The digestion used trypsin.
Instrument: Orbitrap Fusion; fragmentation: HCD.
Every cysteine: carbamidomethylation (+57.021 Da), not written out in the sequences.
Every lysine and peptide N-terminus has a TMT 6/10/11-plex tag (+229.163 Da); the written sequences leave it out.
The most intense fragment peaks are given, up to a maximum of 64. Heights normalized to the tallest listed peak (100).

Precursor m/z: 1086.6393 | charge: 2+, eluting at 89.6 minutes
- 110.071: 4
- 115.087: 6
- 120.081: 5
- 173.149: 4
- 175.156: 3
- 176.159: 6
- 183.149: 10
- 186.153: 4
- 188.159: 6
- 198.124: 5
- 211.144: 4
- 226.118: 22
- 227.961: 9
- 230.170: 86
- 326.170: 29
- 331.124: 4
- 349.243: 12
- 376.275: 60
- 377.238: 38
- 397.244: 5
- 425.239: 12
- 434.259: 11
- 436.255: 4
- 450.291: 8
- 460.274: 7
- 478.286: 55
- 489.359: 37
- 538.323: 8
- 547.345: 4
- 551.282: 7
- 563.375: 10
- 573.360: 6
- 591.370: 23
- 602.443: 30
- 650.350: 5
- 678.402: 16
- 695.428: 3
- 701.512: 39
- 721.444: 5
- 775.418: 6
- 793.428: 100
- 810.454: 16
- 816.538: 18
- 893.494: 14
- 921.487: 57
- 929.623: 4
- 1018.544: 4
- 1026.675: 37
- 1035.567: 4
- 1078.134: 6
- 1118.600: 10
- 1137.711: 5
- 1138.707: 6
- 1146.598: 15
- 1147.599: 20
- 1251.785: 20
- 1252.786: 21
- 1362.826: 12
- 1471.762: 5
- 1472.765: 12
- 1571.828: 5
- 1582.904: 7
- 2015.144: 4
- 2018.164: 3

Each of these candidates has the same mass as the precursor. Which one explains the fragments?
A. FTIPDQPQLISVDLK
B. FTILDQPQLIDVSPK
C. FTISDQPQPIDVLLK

Candidate C, FTISDQPQPIDVLLK.

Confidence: secure
Peaks accounted for: 376.275 y1, 489.359 y2, 602.443 y3, 701.512 y4, 816.538 y5, 929.623 y6, 1026.675 y7, 1251.785 y9, 377.238 b1, 478.286 b2, 591.370 b3, 678.402 b4, 793.428 b5, 921.487 b6, 1018.544 b7, 1146.598 b8, 1471.762 b11, 1137.711 y8-NH3, 1362.826 y10-NH3, 460.274 b2-H2O, 573.360 b3-H2O, 775.418 b5-H2O, 349.243 a1, 450.291 a2, 563.375 a3, 893.494 a6, 1118.600 a8, 183.149 internal PI-CO, 198.124 internal QP-CO, 211.144 internal PI, 226.118 internal QP, 326.170 internal PID, 331.124 internal SDQ, 425.239 internal PIDV, 436.255 internal PQPI, 538.323 internal PIDVL, 551.282 internal PQPID, 650.350 internal PQPIDV, 120.081 F immonium, 230.170 cleaved tag, 1138.707 y8-NH3 M+1, 1147.599 b8 M+1, 1252.786 y9 M+1